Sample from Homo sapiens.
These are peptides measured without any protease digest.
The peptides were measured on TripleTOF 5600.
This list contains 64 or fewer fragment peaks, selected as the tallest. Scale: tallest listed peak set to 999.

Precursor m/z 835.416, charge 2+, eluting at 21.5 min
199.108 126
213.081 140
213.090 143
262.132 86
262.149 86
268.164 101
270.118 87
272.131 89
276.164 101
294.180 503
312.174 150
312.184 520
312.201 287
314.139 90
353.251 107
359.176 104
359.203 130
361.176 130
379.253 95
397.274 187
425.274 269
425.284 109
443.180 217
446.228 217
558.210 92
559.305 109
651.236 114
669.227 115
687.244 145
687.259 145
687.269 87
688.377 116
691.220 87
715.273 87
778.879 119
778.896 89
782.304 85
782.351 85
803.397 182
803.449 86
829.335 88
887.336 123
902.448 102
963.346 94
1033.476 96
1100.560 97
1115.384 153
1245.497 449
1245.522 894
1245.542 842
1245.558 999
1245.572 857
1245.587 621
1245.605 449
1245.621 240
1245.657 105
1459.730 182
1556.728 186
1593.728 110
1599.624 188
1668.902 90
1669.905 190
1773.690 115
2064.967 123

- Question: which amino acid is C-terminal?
  K = lysine.

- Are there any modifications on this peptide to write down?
  Modifications to report: none.

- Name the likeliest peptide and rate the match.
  {"LPTIPDTEDEISPDK": "99%"}

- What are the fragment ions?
  y2	262.132
y3	359.203
y4	446.228
y5	559.305
y6	688.377
y7	803.397
y9	1033.476
y11	1245.542
y13	1459.730
y14	1556.728
y14++	778.879
b3	312.184
b4	425.274
b3-H2O	294.180
int(PDT)	314.139
int(PDTE)	443.180
int(PDTED)	558.210
int(PDTEDE)	687.259